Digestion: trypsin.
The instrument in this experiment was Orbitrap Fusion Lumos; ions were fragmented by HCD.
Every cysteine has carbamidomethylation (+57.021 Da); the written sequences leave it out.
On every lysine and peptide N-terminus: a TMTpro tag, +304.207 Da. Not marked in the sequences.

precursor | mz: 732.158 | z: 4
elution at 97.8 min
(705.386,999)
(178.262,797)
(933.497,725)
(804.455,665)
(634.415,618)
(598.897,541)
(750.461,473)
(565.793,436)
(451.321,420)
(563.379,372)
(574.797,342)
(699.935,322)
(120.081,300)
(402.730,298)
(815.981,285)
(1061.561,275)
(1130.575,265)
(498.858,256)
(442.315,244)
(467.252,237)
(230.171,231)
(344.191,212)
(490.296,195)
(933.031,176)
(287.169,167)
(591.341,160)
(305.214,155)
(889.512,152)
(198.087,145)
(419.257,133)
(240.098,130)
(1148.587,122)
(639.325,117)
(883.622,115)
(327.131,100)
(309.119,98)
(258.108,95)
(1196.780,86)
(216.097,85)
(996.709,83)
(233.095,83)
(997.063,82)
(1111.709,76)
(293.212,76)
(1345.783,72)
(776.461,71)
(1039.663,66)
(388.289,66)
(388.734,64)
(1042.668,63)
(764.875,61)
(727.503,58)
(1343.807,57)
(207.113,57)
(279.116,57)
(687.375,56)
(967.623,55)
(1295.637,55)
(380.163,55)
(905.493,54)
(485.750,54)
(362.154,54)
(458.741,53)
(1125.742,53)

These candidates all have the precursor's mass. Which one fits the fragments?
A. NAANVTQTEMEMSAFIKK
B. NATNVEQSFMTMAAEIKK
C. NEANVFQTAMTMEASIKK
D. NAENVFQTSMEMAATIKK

B. Ion types: b and y; matched: 7 for A, 24 for B, 6 for C and 10 for D.

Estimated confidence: 99%
Peak annotations: y1 (451.321) | y2 (883.622) | y2(2+) (442.315) | y3 (996.709) | y3(2+) (498.858) | y4 (1125.742) | y4(2+) (563.379) | y5 (1196.780) | y5(2+) (598.897) | y6(2+) (634.415) | y7(2+) (699.935) | y8(2+) (750.461) | y9(2+) (815.981) | y10(2+) (889.512) | y11(2+) (933.031) | y12(2+) (997.063) | b1 (419.257) | b2 (490.296) | b3 (591.341) | b4 (705.386) | b5 (804.455) | b6 (933.497) | b7 (1061.561) | b8 (1148.587) | b4-18 (687.375) | b8-18 (1130.575) | a5 (776.461) | int TN-18 (198.087) | int TN (216.097) | int MT (233.095) | int EQ-18 (240.098) | int EQ (258.108) | int FM (279.116) | int FMT-18 (362.154) | int FMT (380.163) | Imm-F (120.081) | cleaved tag (305.214)